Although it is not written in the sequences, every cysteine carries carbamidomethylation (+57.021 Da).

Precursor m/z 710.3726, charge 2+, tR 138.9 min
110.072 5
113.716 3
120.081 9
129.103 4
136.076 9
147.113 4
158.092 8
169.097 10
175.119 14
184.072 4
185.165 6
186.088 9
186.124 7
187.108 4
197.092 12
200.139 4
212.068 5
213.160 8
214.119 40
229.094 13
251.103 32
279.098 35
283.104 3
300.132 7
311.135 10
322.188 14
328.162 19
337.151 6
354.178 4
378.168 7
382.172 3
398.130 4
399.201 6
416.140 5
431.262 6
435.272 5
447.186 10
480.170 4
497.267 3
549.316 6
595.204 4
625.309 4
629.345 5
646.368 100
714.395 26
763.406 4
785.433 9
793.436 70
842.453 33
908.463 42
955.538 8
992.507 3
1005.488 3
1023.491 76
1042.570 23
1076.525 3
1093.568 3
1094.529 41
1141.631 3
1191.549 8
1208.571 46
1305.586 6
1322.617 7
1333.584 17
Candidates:
1. DYVSLGAPWGGVAK (confidence 90%)
Mods: none | Molecular formula: C66H98N16O19 | Monoisotopic mass: 1418.7194 Da | Backbone bonds with an ion: 8 of 13 | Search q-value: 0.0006 | Source protein: Phospholipase A2 group XV (PLA2G15, A0A8V0ZSC5) | Order not shown by the fragments: D1-Y2, P8-W9, G10-A13
Peaks accounted for: 147.113 y1; 431.262 y5; 714.395 y7; 785.433 y8; 842.453 y9; 955.538 y10; 1042.570 y11; 1141.631 y12; 279.098 b2; 378.168 b3; 129.103 y1-H2O; 200.139 y2-H2O; 447.186 b4-H2O; 251.103 a2; 136.076 Y immonium
Another precursor seems to contribute: VNNADDFPNLFR (2+, m/z 711.34): 175.119 y1; 214.119 b2; 322.188 y2; 328.162 b3; 399.201 b4; 435.272 y3; 549.316 y4; 646.368 y5; 793.436 y6; 908.463 y7; 1023.491 y8; 1094.529 y9; 1208.571 y10; 1322.617 y11

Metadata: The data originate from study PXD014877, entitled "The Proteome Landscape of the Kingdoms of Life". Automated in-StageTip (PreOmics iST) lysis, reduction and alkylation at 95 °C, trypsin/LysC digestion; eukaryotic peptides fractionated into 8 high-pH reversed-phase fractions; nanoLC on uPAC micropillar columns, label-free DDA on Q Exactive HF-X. Conditions of this sample: organism: Gallus gallus; fraction: high-pH fraction 7. Protease for the digest: trypsin. Fragmentation was done with HCD.